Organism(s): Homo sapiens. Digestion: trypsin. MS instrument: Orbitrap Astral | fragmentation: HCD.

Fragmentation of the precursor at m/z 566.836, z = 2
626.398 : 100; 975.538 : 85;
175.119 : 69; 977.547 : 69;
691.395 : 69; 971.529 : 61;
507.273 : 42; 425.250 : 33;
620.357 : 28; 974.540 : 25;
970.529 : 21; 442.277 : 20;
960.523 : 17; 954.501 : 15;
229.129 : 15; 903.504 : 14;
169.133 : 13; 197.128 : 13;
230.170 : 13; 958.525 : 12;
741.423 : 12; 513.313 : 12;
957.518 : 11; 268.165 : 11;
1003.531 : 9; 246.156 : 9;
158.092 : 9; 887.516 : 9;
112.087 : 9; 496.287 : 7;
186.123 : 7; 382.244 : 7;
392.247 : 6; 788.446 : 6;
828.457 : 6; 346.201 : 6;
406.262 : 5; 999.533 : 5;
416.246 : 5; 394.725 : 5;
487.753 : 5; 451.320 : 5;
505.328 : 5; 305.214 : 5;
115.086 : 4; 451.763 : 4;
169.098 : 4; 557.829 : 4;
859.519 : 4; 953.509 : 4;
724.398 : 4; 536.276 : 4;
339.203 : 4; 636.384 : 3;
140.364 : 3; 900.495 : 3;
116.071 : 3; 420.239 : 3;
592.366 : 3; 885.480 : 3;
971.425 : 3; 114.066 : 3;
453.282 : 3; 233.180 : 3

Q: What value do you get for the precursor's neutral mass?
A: A neutral mass of 1131.657 Da follows from (m/z − 1.00728) × 2.

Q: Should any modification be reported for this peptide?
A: Yes, record a TMTpro tag on the N-terminus.

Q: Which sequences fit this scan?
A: [TMTpro]-SDIAPVAR (99%)

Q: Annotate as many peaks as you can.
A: 112.087 (immonium R-NH3); 158.092 (y(1)-NH3); 169.098 (internal-AP); 169.133 (internal-PV-CO); 175.119 (y(1)); 197.128 (internal-PV); 229.129 (y(2)-NH3); 246.156 (y(2)); 268.165 (internal-APV); 305.214 (cleaved tag); 339.203 (internal-APVA); 392.247 (b(1)); 425.250 (y(4)-NH3); 442.277 (y(4)); 496.287 (y(5)-NH3); 507.273 (b(2)); 513.313 (y(5)); 557.829 (parent-H2O++); 592.366 (a(3)); 620.357 (b(3)); 626.398 (y(6)); 691.395 (b(4)); 724.398 (y(7)-NH3); 741.423 (y(7)); 788.446 (b(5)); 859.519 (a(6)); 887.516 (b(6))

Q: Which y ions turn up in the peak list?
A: y1, y2, y4, y5, y6 and y7.

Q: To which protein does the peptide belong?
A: Alpha-2-macroglobulin (A2M, P01023), residues 532 to 539 (shared; other genes: 1).